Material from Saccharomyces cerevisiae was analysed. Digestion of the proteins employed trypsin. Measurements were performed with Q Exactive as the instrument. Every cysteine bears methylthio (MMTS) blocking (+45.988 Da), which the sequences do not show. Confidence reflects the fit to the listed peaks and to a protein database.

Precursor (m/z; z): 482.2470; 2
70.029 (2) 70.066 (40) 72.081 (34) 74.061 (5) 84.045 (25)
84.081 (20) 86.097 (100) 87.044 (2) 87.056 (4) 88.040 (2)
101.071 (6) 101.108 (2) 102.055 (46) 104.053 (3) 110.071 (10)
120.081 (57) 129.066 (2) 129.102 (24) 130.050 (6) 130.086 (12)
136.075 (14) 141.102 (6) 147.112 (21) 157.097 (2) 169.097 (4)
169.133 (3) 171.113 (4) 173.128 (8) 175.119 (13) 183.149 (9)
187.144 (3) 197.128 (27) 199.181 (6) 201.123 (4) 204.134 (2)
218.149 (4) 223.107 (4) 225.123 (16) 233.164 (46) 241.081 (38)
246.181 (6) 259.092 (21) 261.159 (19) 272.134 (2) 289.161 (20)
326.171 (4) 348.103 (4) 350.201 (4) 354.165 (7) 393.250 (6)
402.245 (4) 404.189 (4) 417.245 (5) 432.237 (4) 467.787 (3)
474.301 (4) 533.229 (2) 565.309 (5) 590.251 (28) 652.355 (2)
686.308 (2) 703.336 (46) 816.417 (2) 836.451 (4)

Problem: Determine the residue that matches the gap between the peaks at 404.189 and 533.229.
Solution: Delta = 129.040; match: glutamate (E) (residue mass 129.043).

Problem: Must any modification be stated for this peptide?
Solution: No, there is none to report.

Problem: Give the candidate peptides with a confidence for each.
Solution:
#1 FLLGEDNR [near certain]

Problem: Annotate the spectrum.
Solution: y1 +R = 175.119 | y2 +N = 289.161 | y3 +D = 404.189 | y4 +E = 533.229 | y5 +G = 590.251 | y6 +L = 703.336 | y7 +L = 816.417 | b2 +FL = 261.159 | y2-NH3 = 272.134 | y6-NH3 = 686.308 | a2 = 233.164 | int. LG = 171.113 | E-H2O immonium = 84.045 | L/I immonium = 86.097 | N immonium = 87.056 | D immonium = 88.040 | E immonium = 102.055 | F immonium = 120.081